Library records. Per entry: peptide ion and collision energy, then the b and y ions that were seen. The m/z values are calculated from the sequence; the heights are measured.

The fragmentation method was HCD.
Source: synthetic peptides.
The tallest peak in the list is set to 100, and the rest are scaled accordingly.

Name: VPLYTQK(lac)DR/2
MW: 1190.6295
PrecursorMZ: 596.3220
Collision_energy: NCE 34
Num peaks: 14
175.119 17 y(1)
197.128 25 b(2)
290.146 3 y(2)
310.213 6 b(3)
360.188 1 y(5)^2
441.719 2 y(6)^2
473.276 2 b(4)
490.262 7 y(3)
546.788 37 y(8)^2
618.321 14 y(4)
719.368 56 y(5)
882.432 100 y(6)
995.516 63 y(7)
1092.568 22 y(8)

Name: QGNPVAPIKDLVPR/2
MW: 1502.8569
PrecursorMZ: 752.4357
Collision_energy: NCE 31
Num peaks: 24
175.119 7 y(1)
186.087 18 b(2)
272.172 30 y(2)
300.130 29 b(3)
371.240 4 y(3)
397.183 1 b(4)
469.295 7 y(8)^2
484.324 25 y(4)
496.251 7 b(5)
504.814 13 y(9)^2
567.289 11 b(6)
599.351 9 y(5)
602.874 55 y(11)^2
659.896 12 y(12)^2
688.406 9 y(13)^2
727.446 8 y(6)
840.530 1 y(7)
937.583 100 y(8)
1008.620 53 y(9)
1020.547 5 b(10)
1107.688 13 y(10)
1204.741 47 y(11)
1232.700 3 b(12)
1318.784 3 y(12)

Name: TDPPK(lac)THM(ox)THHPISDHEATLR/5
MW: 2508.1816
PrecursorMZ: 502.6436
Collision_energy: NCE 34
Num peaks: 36
175.119 31 y(1)
195.129 2 y(3)^2
217.082 63 b(2)
288.203 7 y(2)
314.135 1 b(3)
363.698 34 y(6)^2
380.200 26 y(10)^3
389.251 31 y(3)
421.212 6 y(7)^2
425.886 10 y(11)^3
460.288 96 y(4)
464.728 37 y(8)^2
471.573 6 y(12)^3
505.255 2 y(13)^3
521.270 19 y(9)^2
527.921 3 b(13)^3
554.267 7 y(14)^3
569.796 100 y(10)^2
589.330 88 y(5)
633.636 6 y(16)^3
638.326 15 y(11)^2
700.341 6 y(17)^3
706.855 3 y(12)^2
712.351 7 b(6)
726.389 27 y(6)
732.692 14 y(18)^3
757.379 3 y(13)^2
830.897 2 y(14)^2
841.416 9 y(7)
849.410 1 b(7)
899.426 2 y(15)^2
928.448 45 y(8)
949.950 3 y(16)^2
1041.532 9 y(9)
1138.585 36 y(10)
1275.644 2 y(11)

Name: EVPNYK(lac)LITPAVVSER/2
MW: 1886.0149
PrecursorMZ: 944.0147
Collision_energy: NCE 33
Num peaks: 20
175.119 10 y(1)
229.118 3 b(2)
304.162 2 y(2)
391.194 9 y(3)
490.262 10 y(4)
589.330 2 y(5)
603.277 3 b(5)
660.367 10 y(6)
757.420 73 y(7)
803.393 2 b(6)
829.959 9 y(14)^2
858.468 85 y(8)
916.477 1 b(7)
971.552 97 y(9)
1029.562 1 b(8)
1084.636 100 y(10)
1284.752 52 y(11)
1447.816 21 y(12)
1561.858 8 y(13)
1658.911 7 y(14)

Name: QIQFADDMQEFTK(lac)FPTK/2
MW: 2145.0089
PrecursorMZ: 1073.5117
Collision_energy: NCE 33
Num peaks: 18
147.113 17 y(1)
242.150 41 b(2)
248.160 25 y(2)
345.213 100 y(3)
370.208 29 b(3)
492.282 55 y(4)
517.277 5 b(4)
588.314 5 b(5)
692.398 16 y(5)
793.445 26 y(6)
940.514 23 y(7)
1069.556 21 y(8)
1197.615 17 y(9)
1328.656 13 y(10)
1443.682 11 y(11)
1558.709 16 y(12)
1629.746 17 y(13)
1776.815 5 y(14)

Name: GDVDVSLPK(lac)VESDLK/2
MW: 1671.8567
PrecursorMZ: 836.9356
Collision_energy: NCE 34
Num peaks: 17
147.113 25 y(1)
173.056 4 b(2)
260.197 10 y(2)
272.124 12 b(3)
387.151 32 b(4)
462.256 8 y(4)
486.219 6 b(5)
492.256 4 b(9)^2
494.271 10 y(8)^2
591.298 13 y(5)
690.367 16 y(6)
783.388 4 b(8)
890.483 8 y(7)
987.536 100 y(8)
1187.652 41 y(10)
1286.720 5 y(11)
1401.747 5 y(12)

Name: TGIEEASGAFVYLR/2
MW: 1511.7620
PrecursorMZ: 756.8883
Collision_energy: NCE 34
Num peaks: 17
159.076 15 b(2)
175.119 24 y(1)
272.160 20 b(3)
288.203 7 y(2)
401.203 12 b(4)
451.266 20 y(3)
530.246 4 b(5)
550.335 11 y(4)
601.283 2 b(6)
697.403 21 y(5)
768.440 13 y(6)
825.462 56 y(7)
912.494 100 y(8)
983.531 87 y(9)
1112.573 73 y(10)
1241.616 76 y(11)
1354.700 3 y(12)

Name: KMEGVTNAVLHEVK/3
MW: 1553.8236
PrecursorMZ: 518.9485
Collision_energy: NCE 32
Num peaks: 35
147.113 28 y(1)
246.181 22 y(2)
256.645 11 y(4)^2
260.143 5 b(2)
313.187 18 y(5)^2
323.665 3 b(6)^2
362.721 9 y(6)^2
375.224 17 y(3)
380.687 4 b(7)^2
389.185 12 b(3)
398.240 7 y(7)^2
416.205 11 b(8)^2
446.207 8 b(4)
455.261 6 y(8)^2
505.785 8 y(9)^2
512.283 56 y(4)
522.281 1 b(10)^2
545.275 36 b(5)
583.830 6 y(11)^2
590.811 8 b(11)^2
625.367 100 y(5)
646.323 19 b(6)
648.351 8 y(12)^2
655.332 16 b(12)^2
704.866 3 b(13)^2
713.872 9 y(13)^2
724.435 42 y(6)
760.366 37 b(7)
795.472 25 y(7)
831.403 41 b(8)
909.515 17 y(8)
930.471 11 b(9)
1010.563 14 y(9)
1043.555 7 b(10)
1166.653 4 y(11)

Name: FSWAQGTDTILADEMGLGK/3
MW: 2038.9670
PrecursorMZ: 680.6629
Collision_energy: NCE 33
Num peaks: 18
147.113 19 y(1)
204.134 36 y(2)
235.108 13 b(2)
317.218 25 y(3)
374.240 42 y(4)
421.187 5 b(3)
492.224 9 b(4)
505.280 42 y(5)
620.283 17 b(5)
634.323 32 y(6)
749.350 68 y(7)
778.352 4 b(7)
820.387 100 y(8)
893.379 13 b(8)
933.471 80 y(9)
994.427 19 b(9)
1046.555 12 y(10)
1107.510 6 b(10)